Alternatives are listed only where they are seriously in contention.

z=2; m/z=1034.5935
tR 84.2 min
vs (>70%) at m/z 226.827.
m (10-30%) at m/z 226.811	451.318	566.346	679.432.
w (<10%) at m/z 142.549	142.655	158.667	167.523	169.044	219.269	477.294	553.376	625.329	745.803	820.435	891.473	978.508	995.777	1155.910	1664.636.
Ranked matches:
1. (+304.21)-ASDELASIQAVIDK(+304.21) 90%
PTMs: a TMTpro tag on the N-terminus and a TMTpro tag on K14
Molecular formula: C78[13C]14H156N18[15N]4O30
Monoisotopic mass: 2067.1709 Da
Error: +0.8 ppm
Share of listed intensity explained: 23%
Backbone bonds with an ion: 6 of 13
Measured neutral mass: 2067.172 Da
Matched peaks:
- y1, 451.318
- y2, 566.346
- y3, 679.432
- b5, 820.435
- b6, 891.473
- b7, 978.508

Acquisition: The digestion used trypsin. MS used: Orbitrap Fusion Lumos.